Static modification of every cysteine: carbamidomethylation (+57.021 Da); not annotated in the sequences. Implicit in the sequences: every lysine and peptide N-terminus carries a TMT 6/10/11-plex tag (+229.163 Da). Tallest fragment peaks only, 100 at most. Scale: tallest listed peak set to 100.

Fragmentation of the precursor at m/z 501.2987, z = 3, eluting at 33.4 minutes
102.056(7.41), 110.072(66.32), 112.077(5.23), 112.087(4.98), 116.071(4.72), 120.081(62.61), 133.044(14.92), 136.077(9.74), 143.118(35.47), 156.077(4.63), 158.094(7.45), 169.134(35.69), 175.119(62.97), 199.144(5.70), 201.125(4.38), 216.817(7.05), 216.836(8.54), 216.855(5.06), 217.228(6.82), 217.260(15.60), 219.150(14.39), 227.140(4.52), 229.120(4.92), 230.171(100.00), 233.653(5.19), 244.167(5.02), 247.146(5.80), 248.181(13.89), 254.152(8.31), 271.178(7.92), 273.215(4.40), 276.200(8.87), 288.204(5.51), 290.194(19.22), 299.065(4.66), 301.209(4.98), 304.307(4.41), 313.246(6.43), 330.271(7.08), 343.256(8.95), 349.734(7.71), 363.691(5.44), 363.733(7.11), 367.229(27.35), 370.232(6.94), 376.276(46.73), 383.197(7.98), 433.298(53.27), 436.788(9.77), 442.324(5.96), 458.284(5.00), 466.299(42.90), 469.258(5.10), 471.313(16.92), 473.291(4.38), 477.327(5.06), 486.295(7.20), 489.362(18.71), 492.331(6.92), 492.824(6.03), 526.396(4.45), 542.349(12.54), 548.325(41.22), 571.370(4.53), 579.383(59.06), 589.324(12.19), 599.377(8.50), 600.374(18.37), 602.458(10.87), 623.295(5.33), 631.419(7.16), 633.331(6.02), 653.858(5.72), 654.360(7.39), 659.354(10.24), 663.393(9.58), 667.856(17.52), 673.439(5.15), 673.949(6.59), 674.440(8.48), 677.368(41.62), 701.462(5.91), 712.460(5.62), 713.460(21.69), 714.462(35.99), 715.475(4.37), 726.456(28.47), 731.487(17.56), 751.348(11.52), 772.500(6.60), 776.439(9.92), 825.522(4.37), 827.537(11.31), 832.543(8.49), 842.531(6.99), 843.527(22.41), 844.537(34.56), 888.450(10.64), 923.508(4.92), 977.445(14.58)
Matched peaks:
y1	376.276
y2	433.298
y3	548.325
y4	677.368
y5	776.439
y6	923.508
b1	367.229
b2	466.299
b2²⁺	233.653
b3	579.383
b3²⁺	290.194
b4	726.456
b4²⁺	363.733
b5	825.522
y4-H2O	659.354
immonium E	102.056
immonium H	110.072
immonium F	120.081
cleaved tag	230.171
Possible peptides:
1) HVLFVEDGK (high)
PTMs: only the fixed ones | Molecular formula: C64[13C]8H114N14[15N]2O18 | Monoisotopic mass: 1500.8706 Da | Backbone bonds with an ion: 8 of 8 | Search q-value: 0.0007 | Observed mass: 1500.874 Da | Specificity: one end was not made by the enzyme | Stretches of unproven order: none

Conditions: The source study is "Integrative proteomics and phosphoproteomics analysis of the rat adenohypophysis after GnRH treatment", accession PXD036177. The sample was obtained from Rattus norvegicus. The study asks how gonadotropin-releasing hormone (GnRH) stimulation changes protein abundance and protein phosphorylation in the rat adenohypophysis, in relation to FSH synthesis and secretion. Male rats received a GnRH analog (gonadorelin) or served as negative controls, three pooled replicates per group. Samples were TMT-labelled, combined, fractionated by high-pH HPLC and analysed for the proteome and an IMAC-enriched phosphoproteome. Sample details: material: adenohypophysis; multiplexed conditions: negative control and GnRH (gonadorelin) treated. Proteins were subjected to digestion with trypsin. MS2 spectra: HCD, acquired on Q Exactive HF.